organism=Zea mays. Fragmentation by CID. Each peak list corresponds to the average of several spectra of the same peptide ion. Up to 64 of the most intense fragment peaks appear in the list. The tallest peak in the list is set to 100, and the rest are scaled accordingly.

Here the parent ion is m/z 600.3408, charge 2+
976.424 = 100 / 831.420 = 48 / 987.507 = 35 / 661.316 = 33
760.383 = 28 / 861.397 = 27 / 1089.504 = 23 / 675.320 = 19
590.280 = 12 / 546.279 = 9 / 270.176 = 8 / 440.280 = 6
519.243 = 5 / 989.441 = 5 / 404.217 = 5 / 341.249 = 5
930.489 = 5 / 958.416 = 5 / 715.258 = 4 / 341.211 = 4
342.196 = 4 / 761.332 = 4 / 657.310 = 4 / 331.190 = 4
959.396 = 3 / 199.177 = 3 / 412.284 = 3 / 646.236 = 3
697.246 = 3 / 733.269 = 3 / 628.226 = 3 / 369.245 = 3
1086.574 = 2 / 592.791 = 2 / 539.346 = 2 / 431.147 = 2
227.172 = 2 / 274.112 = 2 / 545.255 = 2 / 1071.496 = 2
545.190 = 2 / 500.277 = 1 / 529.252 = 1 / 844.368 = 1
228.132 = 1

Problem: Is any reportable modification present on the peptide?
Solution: No reportable modification.

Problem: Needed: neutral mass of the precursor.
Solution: 1198.667 Da, found by subtracting 1.00728 from the m/z and multiplying the difference by 2.

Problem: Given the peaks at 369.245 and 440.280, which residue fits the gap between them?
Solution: It works out to 71.035, which fits alanine (A) (residue mass 71.037).

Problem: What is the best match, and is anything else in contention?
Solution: LVGVAVAADAASR (firm, 99%)

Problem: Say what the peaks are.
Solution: {"internal-GVA": 228.132, "b3": 270.176, "internal-VAVA": 341.211, "a4": 341.249, "b4": 369.245, "y4": 404.217, "a5": 412.284, "b5": 440.280, "y5": 519.243, "b6": 539.346, "y6": 590.280, "y7": 661.316, "y8": 760.383, "y9": 831.420, "y10": 930.489, "y11": 987.507, "y12": 1086.574}